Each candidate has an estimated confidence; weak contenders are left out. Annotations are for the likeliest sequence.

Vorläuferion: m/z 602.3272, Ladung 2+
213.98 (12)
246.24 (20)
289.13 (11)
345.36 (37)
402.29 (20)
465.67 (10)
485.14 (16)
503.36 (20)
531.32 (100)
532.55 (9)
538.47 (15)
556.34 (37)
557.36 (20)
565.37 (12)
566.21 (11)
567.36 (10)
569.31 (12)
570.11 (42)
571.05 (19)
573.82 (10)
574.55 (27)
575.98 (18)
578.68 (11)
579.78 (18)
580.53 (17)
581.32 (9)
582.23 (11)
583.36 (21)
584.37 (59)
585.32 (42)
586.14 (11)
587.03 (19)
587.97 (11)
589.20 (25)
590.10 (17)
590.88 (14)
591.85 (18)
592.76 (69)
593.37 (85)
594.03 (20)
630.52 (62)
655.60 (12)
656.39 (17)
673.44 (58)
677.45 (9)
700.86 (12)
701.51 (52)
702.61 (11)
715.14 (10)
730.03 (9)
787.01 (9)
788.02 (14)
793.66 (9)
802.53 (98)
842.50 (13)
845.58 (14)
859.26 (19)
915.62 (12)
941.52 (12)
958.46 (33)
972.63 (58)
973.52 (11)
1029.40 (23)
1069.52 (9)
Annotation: 246.24 is y2; 345.36 is y3; 531.32 is y4; 630.52 is y5; 701.51 is y6; 802.53 is y7; 915.62 is y8; 972.63 is y9; 289.13 is b3; 402.29 is b4; 503.36 is b5; 673.44 is b7; 958.46 is b9; 556.34 is b6-18; 593.37 is prec-18^2; 702.61 is y6+i; 973.52 is y9+i
Possible peptides:
1. (cam)-SSGLTAVWVAR (65%)
Observed mass: 1202.640 Da

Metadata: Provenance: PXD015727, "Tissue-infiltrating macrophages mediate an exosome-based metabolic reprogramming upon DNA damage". The sample was prepared from Mus musculus. Sample conditions: run type: fraction series; material: bone marrow-derived macrophage conditioned medium; medium: serum-free medium; time: 24 hours culture; extract: SDS-PAGE gel slices, in-gel trypsin digest. The protease here was trypsin. Instrument = LTQ Orbitrap. Fragment tolerance: 0.5 m/z.